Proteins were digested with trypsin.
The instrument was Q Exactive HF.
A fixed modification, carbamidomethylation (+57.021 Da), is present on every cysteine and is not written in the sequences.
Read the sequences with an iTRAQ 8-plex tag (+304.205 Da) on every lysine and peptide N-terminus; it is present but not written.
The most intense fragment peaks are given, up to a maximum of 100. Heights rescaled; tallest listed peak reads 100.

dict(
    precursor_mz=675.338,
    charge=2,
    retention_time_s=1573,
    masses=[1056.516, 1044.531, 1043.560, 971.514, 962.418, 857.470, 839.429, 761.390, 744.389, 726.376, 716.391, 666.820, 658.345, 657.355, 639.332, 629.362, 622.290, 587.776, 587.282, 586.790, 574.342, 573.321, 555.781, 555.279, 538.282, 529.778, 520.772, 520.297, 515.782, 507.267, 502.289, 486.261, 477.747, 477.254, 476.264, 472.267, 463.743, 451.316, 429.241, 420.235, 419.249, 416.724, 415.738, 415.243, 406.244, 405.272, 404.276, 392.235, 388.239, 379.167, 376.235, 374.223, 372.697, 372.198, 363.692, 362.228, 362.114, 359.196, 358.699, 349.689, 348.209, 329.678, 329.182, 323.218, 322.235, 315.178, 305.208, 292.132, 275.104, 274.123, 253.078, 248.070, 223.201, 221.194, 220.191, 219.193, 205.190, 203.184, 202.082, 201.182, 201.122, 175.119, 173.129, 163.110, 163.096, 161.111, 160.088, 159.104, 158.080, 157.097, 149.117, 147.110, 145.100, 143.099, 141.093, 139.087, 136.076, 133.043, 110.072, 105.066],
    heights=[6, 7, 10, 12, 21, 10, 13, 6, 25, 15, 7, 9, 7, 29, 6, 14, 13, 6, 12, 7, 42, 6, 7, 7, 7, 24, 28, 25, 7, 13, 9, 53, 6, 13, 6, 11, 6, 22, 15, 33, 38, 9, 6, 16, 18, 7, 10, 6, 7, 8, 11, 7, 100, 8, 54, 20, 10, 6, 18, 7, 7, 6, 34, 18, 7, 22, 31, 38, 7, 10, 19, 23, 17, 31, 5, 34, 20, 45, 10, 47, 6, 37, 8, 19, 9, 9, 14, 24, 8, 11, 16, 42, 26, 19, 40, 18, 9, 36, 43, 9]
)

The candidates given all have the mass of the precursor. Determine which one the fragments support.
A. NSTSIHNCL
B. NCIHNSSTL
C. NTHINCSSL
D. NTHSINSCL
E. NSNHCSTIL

Final answer: D, NTHSINSCL. Counting the matched b and y ions gives 3 for A, 1 for B, 4 for C, 12 for D and 1 for E.

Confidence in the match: almost certain
Peak annotations: 110.072 is imm. H; 133.043 is imm. C(cam); 274.123 is y2-H2O+; 292.132 is y2+; 305.208 is cleaved tag; 363.692 is b4-H2O++; 372.697 is b4++; 379.167 is y3+; 419.249 is b1+; 420.235 is b5-H2O++; 429.241 is b5++; 477.254 is b6-H2O++; 477.747 is b6-NH3++; 486.261 is b6++; 502.289 is b2-H2O+; 520.297 is b2+; 520.772 is b7-H2O++; 529.778 is b7++; 629.362 is a3+; 657.355 is b3+; 666.820 is prec-NH3++; 716.391 is a4+; 726.376 is b4-H2O+; 744.389 is b4+; 857.470 is b5+; 971.514 is b6+